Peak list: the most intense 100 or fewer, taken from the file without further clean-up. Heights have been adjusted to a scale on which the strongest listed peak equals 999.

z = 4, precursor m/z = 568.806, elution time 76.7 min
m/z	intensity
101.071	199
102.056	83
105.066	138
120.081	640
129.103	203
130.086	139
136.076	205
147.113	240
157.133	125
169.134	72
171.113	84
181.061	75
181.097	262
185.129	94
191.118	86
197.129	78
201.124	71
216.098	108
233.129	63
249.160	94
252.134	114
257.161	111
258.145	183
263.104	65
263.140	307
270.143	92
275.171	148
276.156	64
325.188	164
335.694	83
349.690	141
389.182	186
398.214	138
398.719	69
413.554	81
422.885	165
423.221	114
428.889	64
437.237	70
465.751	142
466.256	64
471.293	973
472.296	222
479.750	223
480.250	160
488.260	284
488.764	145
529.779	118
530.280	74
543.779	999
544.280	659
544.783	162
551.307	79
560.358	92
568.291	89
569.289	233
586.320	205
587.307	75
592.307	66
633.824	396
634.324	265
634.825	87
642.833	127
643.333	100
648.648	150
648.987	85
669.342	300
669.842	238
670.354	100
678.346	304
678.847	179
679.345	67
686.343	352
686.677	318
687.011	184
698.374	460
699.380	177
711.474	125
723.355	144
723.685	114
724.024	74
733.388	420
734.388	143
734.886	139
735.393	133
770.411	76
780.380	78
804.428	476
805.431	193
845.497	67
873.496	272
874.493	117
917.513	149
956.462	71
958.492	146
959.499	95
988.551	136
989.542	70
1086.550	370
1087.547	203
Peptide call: TVRHGFPYQPTALAFDPVQK [confident]
Modified residues: none | Chemical formula: C106H158N28O28 | Calculated mass: 2271.1800 Da | Explained intensity: 69% | Protein match: Syntaxin-binding protein 5-like (Stxbp5l, Q5DQR4) | Residues the ladder does not order: T1-V2, R3-G5, P17-V18
Annotation:
y1: 147.113
y2: 275.171
y4: 471.293
y5: 586.320
y6: 733.388
y7: 804.428
y8: 917.513
y9: 988.551
b2: 201.124
b5: 551.307
b5^2+: 276.156
b6: 698.374
b6^2+: 349.690
b7^2+: 398.214
b8: 958.492
b8^2+: 479.750
b9: 1086.550
b9^2+: 543.779
b10^2+: 592.307
b11^2+: 642.833
b11^3+: 428.889
b12^2+: 678.346
b14^2+: 770.411
y1-H2O: 129.103
y1-NH3: 130.086
y2-H2O: 257.161
y2-NH3: 258.145
b11-H2O^2+: 633.824
b12-H2O^2+: 669.342
internal-AL-CO: 157.133
internal-PV-CO: 169.134
internal-AL: 185.129
internal-PV: 197.129
internal-PTA-H2O: 252.134
internal-FD: 263.104
internal-PTA: 270.143
internal-PVQ: 325.188
internal-PYQ: 389.182
immonium Q: 101.071
immonium F: 120.081
immonium Y: 136.076
b7^2+ 13C: 398.719
y4 13C: 472.296
b8^2+ 13C: 480.250
b9^2+ 13C: 544.280
b9^2+ 13C2: 544.783
b11-H2O^2+ 13C: 634.324
b11-H2O^2+ 13C2: 634.825
b11^2+ 13C: 643.333
b12-H2O^2+ 13C: 669.842
b12^2+ 13C: 678.847
b12^2+ 13C2: 679.345
b6 13C: 699.380
y6 13C: 734.388
y6 13C2: 735.393
y7 13C: 805.431
b8 13C: 959.499
b9 13C: 1087.547

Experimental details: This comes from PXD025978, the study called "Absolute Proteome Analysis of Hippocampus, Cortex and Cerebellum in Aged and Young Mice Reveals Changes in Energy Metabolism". The sample comes from Mus musculus. Conditions of this sample: strain: C57BL/10J; extract: SDS lysate, MED FASP LysC and trypsin digest. Digestion of the proteins employed trypsin. For these measurements the instrument was Q Exactive HF and fragmentation was done by HCD.